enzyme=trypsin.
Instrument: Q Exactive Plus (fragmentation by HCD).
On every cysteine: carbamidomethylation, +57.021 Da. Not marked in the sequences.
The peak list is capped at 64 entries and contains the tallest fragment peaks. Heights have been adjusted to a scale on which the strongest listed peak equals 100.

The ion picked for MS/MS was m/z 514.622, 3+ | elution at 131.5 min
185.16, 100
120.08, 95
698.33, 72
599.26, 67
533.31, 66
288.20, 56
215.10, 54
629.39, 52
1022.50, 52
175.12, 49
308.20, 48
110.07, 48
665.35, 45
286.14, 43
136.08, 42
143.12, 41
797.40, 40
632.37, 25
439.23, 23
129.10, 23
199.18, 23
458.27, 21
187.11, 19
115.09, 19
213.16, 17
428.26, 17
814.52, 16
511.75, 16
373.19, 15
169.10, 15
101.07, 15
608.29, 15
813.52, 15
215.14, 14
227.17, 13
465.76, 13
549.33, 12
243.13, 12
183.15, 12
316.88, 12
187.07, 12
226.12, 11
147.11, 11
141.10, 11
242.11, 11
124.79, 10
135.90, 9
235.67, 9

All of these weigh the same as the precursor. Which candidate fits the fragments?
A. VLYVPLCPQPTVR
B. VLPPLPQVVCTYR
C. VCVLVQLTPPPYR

(B)

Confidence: confident, 99%
Ion assignments: [(185.16, "a2"), (698.33, "y5"), (599.26, "y4"), (533.31, "int PPLPQ"), (1022.50, "y8"), (175.12, "y1"), (308.20, "int LPP"), (665.35, "y11(2+)"), (136.08, "immonium Y"), (797.40, "y6"), (632.37, "int PPLPQV"), (439.23, "y3"), (213.16, "b2"), (511.75, "y8(2+)"), (101.07, "immonium Q")]